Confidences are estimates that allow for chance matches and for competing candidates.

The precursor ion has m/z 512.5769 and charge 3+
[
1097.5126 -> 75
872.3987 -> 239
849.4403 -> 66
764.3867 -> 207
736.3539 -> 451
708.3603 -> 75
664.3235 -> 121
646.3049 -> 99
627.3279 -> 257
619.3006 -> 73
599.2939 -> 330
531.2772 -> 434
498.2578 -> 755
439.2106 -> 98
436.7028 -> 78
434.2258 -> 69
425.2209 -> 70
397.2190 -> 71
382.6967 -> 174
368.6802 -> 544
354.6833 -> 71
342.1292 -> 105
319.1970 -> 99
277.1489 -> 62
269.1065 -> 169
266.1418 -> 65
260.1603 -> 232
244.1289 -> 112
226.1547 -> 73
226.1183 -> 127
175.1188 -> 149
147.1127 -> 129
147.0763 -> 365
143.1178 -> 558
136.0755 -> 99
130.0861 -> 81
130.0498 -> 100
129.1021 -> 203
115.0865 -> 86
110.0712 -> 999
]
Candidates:
#1 LMH(cam)PQPEDPDTAK (45%)
#2 (cam)-LMHPQPEDPDTAK (25%)
These differ only in where the modification sits.
Observed mass: 1534.709 Da
Identified fragments, assuming the first: y1 147.11 | y3 319.20 | y4 434.23 | y5 531.28 | y5 2+ 266.14 | y6 646.30 | y8 872.40 | y8 2+ 436.70 | y10 1097.51 | b3 439.21 | b5 664.32 | y1-H2O 129.10 | y1-NH3 130.09 | internal PED 342.13 | immonium H 110.07

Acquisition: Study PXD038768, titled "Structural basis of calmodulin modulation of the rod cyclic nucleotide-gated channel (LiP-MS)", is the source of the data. The sample comes from Bos taurus. Rod outer segments in LiP buffer, calmodulin titration, 5 min proteinase K or water, boiled, deoxycholate, TCEP/iodoacetamide, trypsin/Lys-C, C18 cleanup; Easy-nLC 1200 C18 120 min gradient, Orbitrap Exploris 480, 41-window DIA; pooled DDA for library. Recorded for this sample: material: rod outer segment membranes. The digest was prepared with trypsin. The fragmentation method was HCD, and the measurements were made on Orbitrap Exploris 480.